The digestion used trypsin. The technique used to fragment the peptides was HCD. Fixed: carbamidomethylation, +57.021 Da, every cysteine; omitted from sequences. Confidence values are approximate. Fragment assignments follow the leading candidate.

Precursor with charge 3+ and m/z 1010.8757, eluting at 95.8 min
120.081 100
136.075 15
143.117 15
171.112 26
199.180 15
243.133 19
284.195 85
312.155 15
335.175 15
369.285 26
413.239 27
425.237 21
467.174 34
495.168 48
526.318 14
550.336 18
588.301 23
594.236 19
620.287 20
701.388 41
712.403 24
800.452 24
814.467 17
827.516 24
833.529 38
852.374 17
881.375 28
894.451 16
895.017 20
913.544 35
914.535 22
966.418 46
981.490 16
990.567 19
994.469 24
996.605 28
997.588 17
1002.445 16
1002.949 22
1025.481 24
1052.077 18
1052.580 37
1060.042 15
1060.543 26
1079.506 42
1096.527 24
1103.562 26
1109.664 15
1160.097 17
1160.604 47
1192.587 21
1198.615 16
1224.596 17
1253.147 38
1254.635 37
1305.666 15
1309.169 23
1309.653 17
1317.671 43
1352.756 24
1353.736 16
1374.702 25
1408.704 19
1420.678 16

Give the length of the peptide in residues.
It contains 26 residues.

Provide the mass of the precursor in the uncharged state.
The calculation (m/z − 1.00728) × 3 returns 3029.605 Da.

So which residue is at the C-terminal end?
K = lysine.

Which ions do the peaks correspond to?
- 143.12: a2
- 171.11: b2
- 284.20: b3
- 413.24: int GLIE
- 526.32: b5
- 620.29: y5
- 712.40: b6
- 852.37: y7
- 966.42: y8
- 1079.51: y9
- 1103.56: y19 2+
- 1160.10: y20 2+
- 1160.60: y20 2+ isotope
- 1192.59: y10
- 1253.15: y21 2+
- 1305.67: y11
- 1309.17: y22-NH3 2+
- 1317.67: y22 2+
- 1420.68: y12

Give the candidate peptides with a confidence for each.
  LGLIEWLENTVTLKDLLLNTMSQEEK (99%)

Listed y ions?
y5, y7, y8, y9, y10, y11, y12, y19, y20, y21 and y22.